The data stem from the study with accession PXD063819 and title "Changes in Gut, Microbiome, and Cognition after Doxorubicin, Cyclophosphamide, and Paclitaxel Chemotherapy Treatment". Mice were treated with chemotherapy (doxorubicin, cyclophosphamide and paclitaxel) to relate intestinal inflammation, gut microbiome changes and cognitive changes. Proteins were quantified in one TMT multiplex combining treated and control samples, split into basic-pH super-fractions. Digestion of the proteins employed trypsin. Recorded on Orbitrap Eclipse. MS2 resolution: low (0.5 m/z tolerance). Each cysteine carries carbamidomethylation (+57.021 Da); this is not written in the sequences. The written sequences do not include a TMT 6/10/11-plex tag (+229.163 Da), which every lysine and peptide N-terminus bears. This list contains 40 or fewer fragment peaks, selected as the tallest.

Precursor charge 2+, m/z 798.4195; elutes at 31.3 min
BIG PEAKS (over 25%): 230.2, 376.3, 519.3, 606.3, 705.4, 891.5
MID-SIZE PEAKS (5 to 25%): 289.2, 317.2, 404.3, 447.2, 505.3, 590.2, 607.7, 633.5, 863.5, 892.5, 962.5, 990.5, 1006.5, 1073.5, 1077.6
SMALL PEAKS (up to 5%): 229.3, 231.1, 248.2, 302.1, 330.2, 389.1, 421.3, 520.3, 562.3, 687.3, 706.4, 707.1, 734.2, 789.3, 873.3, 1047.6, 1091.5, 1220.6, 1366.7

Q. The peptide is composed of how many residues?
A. Residue count: 10.

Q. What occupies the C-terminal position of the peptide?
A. Lysine (K)

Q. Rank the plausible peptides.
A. SSDADWVTEK
Certainty: secure

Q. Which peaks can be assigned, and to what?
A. 376.3 (y1), 505.3 (y2), 606.3 (y3), 891.5 (y5), 1006.5 (y6), 1077.6 (y7), 317.2 (b1), 404.3 (b2), 519.3 (b3), 590.2 (b4), 990.5 (b7), 1091.5 (b8), 1220.6 (b9), 687.3 (b5-H2O), 873.3 (b6-H2O), 1073.5 (b8-H2O), 289.2 (a1), 562.3 (a4), 863.5 (a6), 962.5 (a7), 705.4 (b5 or y4), 789.3 (precursor-H2O²⁺), 520.3 (b3 M+1), 892.5 (y5 M+1)

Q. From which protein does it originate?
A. Complement factor B (Cfb, P04186), residues 326 to 335 (not unique: other genes encoding it, 1).

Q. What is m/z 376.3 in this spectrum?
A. The peak at m/z 376.3 is the ion y1, which here means the last residue (K), charge 1+.

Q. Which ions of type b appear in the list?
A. b1, b2, b3, b4, b7, b8 and b9.